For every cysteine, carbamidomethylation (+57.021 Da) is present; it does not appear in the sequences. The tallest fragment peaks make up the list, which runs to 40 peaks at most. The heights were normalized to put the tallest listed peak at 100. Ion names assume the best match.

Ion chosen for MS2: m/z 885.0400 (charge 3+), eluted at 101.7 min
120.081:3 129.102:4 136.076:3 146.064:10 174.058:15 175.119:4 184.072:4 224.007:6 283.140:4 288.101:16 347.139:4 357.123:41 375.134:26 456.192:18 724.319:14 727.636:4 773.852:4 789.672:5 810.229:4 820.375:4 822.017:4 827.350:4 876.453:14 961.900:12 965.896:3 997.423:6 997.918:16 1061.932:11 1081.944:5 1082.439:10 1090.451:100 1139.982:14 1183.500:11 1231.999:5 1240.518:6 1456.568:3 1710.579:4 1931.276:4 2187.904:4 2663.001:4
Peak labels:
120.08,imm F
136.08,imm Y
146.06,a1
174.06,b1
175.12,y1
288.10,b2
347.14,a3
357.12,b3-H2O
375.13,b3
456.19,b4-H2O
724.32,y5
773.85,y11^2
827.35,y20^3
961.90,y14^2
997.42,y15^2
1061.93,y16^2
1081.94,y17-NH3^2
1082.44,y17-NH3^2 iso1
1090.45,y17^2
1139.98,y18^2
1183.50,y19^2
1232.00,y20-NH3^2
1240.52,y20^2
Peptide: [Acetyl]-MNSVGEACTDMKREYDQCFNR
Conf.: 99%
Runners-up: -
Mass error: +5.9 ppm
Matched intensity: 79%
Bond coverage: 10 of 20
From protein: TP53-regulated inhibitor of apoptosis 1 (TRIAP1, O43715)
Position in protein: 1-21
Protein's organism: Homo sapiens
Neutral mass: 2652.098 Da

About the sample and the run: Sampled organism(s): Homo sapiens. K562 nuclei, UV-crosslinked (0.4 J/cm2) or not; serial poly(A) capture, RNase digestion; trypsin; direct injection or SAX pH fractions (or SCX for nuclear/cytoplasmic proteomes); nanoLC C18 180 min, Q Exactive Plus, DDA top12. Conditions of this sample: strain: K562; material: cytoplasmic fraction; extract: total protein; method: nanoLC-MS/MS Q Exactive Plus, data-dependent. Peptides were produced with trypsin as the protease. Fragmentation was carried out by HCD.